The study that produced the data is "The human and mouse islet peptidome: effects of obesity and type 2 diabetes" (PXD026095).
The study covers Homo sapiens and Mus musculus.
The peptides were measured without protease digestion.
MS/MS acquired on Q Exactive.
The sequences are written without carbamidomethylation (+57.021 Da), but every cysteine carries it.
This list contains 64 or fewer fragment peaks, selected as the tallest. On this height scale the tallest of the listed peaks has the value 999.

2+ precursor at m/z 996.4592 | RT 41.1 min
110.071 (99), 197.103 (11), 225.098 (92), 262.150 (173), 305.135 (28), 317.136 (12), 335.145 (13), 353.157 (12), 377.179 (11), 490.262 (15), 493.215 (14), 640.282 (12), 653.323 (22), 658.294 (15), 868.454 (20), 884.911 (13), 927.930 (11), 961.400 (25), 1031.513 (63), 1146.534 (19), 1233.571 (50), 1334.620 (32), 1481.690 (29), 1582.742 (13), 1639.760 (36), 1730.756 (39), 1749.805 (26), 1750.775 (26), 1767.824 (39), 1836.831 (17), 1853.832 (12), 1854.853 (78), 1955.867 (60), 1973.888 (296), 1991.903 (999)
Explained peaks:
262.150 y2 +SR
377.179 y3 +D
490.262 y4 +L
653.323 y5 +Y
868.454 y7 +SK
1031.513 y8 +Y
1146.534 y9 +D
1233.571 y10 +S
1334.620 y11 +T
1481.690 y12 +F
1582.742 y13 +T
1639.760 y14 +G
1767.824 y15 +Q
1854.853 y16 +S
927.930 y16++
225.098 b2 +HS
353.157 b3 +Q
658.294 b6 +GTF
961.400 b9 +TSD
1730.756 b15
1749.805 y15-H2O
1750.775 y15-NH3
1836.831 y16-H2O
335.145 b3-H2O
493.215 b5-H2O
640.282 b6-H2O
197.103 a2
1991.903 p
110.071 imm H
Assignment: HSQGTFTSDYSKYLDSR
Confidence in the match: 99%
Mods: none; Formula: C86H126N24O31; Theoretical neutral mass: 1990.9021 Da; Precursor mass error: +0.9 ppm; Matched intensity: 83%; Order taken from the database: S11-K12, S16-R17